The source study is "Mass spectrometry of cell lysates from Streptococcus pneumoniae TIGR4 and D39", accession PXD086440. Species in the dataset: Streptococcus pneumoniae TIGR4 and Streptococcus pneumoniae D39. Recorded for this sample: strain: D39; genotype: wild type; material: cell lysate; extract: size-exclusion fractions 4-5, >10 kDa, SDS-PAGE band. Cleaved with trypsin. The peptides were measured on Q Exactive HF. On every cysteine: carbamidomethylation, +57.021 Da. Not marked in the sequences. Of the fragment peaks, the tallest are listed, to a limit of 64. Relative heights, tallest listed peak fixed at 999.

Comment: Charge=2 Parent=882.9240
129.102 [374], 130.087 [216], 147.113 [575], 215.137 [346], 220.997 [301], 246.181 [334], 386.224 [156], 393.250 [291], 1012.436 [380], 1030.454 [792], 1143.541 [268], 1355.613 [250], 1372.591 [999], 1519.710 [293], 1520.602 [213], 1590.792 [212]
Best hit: ELTNDRDADINDFVK
Certainty: very likely, 90%
Modified residues: none | Calculated monoisotopic mass: 1763.8326 Da | Error: +0.5 ppm | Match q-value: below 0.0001 | Taxon: Streptococcus pneumoniae | Neutral mass: 1763.833 Da | Stretches of unproven order: E1-D9, N11-D12
Peak annotations: y1-H2O (129.102); y1-NH3 (130.087); y1 (147.113); a2 (215.137); y2 (246.181); y3 (393.250); b9-H2O (1012.436); b9 (1030.454); b10 (1143.541); b12 (1372.591)